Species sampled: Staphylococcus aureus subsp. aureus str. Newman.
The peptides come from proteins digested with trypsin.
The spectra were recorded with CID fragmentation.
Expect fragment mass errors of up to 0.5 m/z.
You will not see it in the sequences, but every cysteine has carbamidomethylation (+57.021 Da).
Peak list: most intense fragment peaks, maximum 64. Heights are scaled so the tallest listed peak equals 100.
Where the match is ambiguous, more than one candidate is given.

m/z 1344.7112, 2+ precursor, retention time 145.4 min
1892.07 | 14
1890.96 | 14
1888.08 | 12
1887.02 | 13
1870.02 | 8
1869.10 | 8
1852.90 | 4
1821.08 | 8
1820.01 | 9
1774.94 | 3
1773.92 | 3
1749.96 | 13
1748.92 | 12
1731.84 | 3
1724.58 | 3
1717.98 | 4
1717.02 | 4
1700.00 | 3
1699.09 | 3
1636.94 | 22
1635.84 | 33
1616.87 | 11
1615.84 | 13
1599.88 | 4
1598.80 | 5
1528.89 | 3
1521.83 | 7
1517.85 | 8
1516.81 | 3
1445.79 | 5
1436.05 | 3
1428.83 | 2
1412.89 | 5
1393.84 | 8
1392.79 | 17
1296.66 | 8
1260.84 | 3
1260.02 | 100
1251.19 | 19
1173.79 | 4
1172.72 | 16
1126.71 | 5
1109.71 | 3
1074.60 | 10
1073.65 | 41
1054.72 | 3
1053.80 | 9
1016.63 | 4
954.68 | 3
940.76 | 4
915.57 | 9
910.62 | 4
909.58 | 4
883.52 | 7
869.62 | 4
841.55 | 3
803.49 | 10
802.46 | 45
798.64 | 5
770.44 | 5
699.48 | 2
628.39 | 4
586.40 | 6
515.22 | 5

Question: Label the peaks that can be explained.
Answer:
- 802.46: y7
- 915.57: y8
- 1016.63: y9
- 1073.65: y10
- 1172.72: y11
- 1392.79: y13
- 1521.83: y14
- 1635.84: y15
- 1748.92: y16
- 1820.01: y17
- 1890.96: y18
- 1260.02: y24^2
- 586.40: b6
- 798.64: b8
- 869.62: b9
- 1053.80: b11
- 1296.66: b13
- 1516.81: b15
- 1615.84: b16
- 1773.92: b18
- 1887.02: b19
- 1731.84: y16-NH3
- 1598.80: b16-NH3
- 1869.10: b19-H2O
- 770.44: a8
- 841.55: a9
- 803.49: y7+i
- 1054.72: b11+i
- 1074.60: y10+i
- 1173.79: y11+i
- 1393.84: y13+i
- 1599.88: b16-NH3+i
- 1616.87: b16+i
- 1636.94: y15+i
- 1749.96: y16+i
- 1774.94: b18+i
- 1821.08: y17+i
- 1888.08: b19+i
- 1892.07: y18+i

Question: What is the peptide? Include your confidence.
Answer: {"AVPGFNVIAAINEGYVGTLPMNEALK": 0.99}